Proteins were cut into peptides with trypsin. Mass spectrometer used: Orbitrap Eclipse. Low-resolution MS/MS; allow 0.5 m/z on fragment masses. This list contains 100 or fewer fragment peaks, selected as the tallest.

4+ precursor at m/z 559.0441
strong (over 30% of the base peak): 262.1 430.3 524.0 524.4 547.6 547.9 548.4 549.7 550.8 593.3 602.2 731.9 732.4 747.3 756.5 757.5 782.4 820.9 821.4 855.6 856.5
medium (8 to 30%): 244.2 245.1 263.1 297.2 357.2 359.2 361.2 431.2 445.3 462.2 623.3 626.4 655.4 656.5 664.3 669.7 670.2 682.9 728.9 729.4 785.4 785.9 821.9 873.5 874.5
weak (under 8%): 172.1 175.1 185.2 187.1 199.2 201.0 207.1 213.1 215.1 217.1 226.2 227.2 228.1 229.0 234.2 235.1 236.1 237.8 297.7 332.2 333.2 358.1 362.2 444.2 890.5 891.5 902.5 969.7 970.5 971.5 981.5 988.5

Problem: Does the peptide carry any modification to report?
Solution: No, none to report.

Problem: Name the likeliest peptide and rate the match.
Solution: VITHLHGMENIPNLAYASPR 0.99

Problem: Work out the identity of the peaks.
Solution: 185.2 is a2 | 213.1 is b2 | 226.2 is b4++ | 297.2 is y5++ or b3-NH3 | 359.2 is y3 | 430.3 is y4 | 431.2 is y4 13C | 445.3 is b8++ | 524.0 is b14+++ | 547.9 is b15+++ | 593.3 is y5 | 602.2 is b16+++ | 623.3 is b11++ | 664.3 is y6 | 728.9 is b13++ | 785.4 is b14++ | 820.9 is b15++ | 873.5 is y8-H2O | 874.5 is y8-H2O 13C | 902.5 is b16++ | 971.5 is y9-NH3

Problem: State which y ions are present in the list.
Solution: y3, y4, y5 and y6.

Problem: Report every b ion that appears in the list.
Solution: b2, b4, b8, b11, b13, b14, b15 and b16.